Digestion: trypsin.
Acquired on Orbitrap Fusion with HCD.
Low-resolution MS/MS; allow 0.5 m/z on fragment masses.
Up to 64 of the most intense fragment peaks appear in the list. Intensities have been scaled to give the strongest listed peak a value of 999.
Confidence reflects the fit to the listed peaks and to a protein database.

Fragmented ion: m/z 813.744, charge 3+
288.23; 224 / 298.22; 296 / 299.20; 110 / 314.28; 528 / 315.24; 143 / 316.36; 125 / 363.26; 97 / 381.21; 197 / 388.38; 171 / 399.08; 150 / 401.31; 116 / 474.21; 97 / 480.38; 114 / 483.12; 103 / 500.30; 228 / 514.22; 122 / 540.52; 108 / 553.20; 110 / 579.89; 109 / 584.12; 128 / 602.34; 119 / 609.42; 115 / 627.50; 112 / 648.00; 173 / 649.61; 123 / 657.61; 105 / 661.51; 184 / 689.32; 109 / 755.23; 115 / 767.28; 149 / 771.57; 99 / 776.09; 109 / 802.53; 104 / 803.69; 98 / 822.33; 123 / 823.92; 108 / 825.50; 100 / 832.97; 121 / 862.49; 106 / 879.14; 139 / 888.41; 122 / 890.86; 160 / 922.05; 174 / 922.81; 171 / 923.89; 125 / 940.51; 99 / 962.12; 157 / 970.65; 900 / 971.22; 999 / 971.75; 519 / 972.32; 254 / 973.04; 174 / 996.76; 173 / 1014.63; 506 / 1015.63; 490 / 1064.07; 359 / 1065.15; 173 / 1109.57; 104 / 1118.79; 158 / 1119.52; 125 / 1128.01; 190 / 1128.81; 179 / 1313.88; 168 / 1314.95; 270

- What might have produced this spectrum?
  ALEWPSLTVEWLPDREEPSGK
ID confidence: very high, 99%

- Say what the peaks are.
  970.65 is y17^2 | 314.28 is b3 | 1014.63 is y9 | 500.30 is b4 | 922.05 is y16^2 | 388.38 is y4 | 1313.88 is y11 | 1118.79 is b19^2 | 822.33 is y14^2 | 657.61 is y11^2 | 802.53 is y7 | 771.57 is y13^2

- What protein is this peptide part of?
  Histone-binding protein MSI1 (MSI1, O22467), residues 39 to 59.

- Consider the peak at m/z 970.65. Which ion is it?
  The ion observed at m/z 970.65 is y17^2. It represents the last 17 residues (PSLTVEWLPDREEPSGK), charge 2+.

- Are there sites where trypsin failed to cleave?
  Number missed: 1, directly after R15.